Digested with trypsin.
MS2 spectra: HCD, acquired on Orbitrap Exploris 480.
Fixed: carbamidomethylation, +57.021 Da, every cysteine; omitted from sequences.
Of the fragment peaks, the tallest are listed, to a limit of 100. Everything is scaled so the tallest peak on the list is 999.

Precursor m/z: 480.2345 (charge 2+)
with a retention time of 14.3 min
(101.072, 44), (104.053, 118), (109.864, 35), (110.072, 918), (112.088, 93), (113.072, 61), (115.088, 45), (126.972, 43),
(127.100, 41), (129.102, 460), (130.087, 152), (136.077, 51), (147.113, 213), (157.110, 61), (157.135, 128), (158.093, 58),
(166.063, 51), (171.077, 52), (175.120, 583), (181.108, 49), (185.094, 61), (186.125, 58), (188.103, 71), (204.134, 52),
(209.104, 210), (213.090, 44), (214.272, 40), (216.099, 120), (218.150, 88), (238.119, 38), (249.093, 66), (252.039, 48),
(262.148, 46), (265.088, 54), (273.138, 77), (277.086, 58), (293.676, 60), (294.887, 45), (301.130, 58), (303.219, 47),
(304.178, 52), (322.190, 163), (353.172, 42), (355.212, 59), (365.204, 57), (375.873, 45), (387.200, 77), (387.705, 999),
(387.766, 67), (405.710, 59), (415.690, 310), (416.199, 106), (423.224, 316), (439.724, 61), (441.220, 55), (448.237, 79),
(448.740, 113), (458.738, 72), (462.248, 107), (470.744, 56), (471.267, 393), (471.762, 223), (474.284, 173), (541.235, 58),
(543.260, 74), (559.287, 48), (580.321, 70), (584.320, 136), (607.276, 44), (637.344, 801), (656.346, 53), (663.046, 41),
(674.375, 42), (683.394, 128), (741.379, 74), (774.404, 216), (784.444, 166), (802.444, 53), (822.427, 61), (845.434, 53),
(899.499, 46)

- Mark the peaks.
  y1 +K	147.113
y2 +A	218.150
y3 +H	355.212
y5 +TQ	584.320
y6 +V	683.394
b2 +M[+15.9949]E	277.086
y1-H2O	129.102
y1-NH3	130.087
b2-CH4SO	213.090
a2	249.093
p-CH4SO²⁺	448.237
Imm-Q	101.072
Imm-M	104.053
Imm-H	110.072

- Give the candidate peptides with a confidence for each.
  M[+15.9949]EVTQHAK (98%)

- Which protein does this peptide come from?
  Ribosomal protein L37A (RpL37A, Q5UAP9), residues 29 to 36.

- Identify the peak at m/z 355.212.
  Identity of m/z 355.212: y3 - the last 3 residues (HAK), charge 1+.

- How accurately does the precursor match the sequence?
  Error +0.2 ppm vs. calculated m/z 480.2344.

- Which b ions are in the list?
  b2.